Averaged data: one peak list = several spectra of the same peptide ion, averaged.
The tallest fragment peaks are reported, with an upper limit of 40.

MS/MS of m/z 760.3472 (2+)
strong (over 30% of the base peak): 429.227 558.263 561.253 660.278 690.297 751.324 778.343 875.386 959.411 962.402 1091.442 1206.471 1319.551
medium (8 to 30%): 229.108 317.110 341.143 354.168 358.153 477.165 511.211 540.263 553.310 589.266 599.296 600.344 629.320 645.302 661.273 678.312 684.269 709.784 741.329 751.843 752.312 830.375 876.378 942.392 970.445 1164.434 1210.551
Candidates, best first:
1. TVIDESNAEGEEAR (prob. 99%)
Monoisotopic mass: 1518.6798 Da | Share of listed intensity explained: 62% | Cleavages seen: 7 of 13 | Order taken from the database: T1-V2, N7-A8, G10-R14
What each peak is:
- 358.153: internal-IDE
- 429.227: b4
- 540.263: b5-H2O
- 558.263: b5
- 561.253: y5
- 645.302: b6
- 660.278: y12^2
- 690.297: y6
- 741.329: b7-H2O
- 751.324: p-H2O^2
- 830.375: b8
- 942.392: b9-NH3
- 959.411: b9
- 962.402: y9
- 1091.442: y10
- 1206.471: y11
- 1319.551: y12

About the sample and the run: The sample material stems from Zea mays. How were the ions fragmented? By CID.